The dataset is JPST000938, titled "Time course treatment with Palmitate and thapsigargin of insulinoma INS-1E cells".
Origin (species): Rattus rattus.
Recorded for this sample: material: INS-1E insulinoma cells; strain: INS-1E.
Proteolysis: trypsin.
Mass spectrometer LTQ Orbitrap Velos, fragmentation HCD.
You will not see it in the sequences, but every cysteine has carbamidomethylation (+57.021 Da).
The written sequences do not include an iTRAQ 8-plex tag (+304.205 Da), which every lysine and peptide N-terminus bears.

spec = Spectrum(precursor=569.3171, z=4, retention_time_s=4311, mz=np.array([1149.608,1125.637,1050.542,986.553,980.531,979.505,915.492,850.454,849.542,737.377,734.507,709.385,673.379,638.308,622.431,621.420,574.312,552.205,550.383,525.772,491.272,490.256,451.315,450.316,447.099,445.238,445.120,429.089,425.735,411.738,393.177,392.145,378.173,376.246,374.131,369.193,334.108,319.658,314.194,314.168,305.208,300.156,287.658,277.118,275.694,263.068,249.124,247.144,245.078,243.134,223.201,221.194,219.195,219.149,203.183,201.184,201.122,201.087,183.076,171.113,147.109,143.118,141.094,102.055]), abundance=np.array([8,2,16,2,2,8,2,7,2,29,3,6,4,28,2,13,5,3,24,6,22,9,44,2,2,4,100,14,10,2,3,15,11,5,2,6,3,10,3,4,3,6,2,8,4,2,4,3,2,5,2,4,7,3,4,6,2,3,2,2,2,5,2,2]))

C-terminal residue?
K, lysine.

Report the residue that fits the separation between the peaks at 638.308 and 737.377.
A gap of 99.069 fits valine (V), residue mass 99.068.

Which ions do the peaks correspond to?
y1 = 451.315, y2 = 550.383, y2 2+ = 275.694, y3 = 621.420, y4 = 734.507, y5 = 849.542, y7 = 1125.637, b1 = 376.246, b2 = 491.272, b3 = 638.308, b4 = 737.377, b5 = 850.454, b6 = 979.505, b7 = 1050.542, b8 = 1149.608, b3-CH4SO = 574.312, b4-CH4SO = 673.379, b6-CH4SO = 915.492, b7-CH4SO = 986.553, a4 = 709.385, AV-CO internal = 143.118, AV internal = 171.113, EA-H2O internal = 183.076, EA internal = 201.087, VF-CO internal = 219.149, IE internal = 243.134, ED internal = 245.078, VF internal = 247.144, FE-CO internal = 249.124, DM(ox) internal = 263.068, FE internal = 277.118, EAV internal = 300.156, IEA internal = 314.168, FED-H2O internal = 374.131, FED internal = 392.145, imm E = 102.055, tag ion = 305.208, y3 M+1 = 622.431

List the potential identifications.
ADM(ox)VIEAVFEDLAVK
Confidence: confident

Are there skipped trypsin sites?
Missed cleavages: none.

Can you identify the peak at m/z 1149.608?
The m/z 1149.608 peak is b8, meaning the first 8 residues (ADMVIEAV), charge 1+.

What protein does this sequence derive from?
Trifunctional enzyme subunit alpha, mitochondrial (Hadha, Q64428, Rattus norvegicus), residues 441 to 455.

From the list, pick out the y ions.
y1, y2, y3, y4, y5 and y7.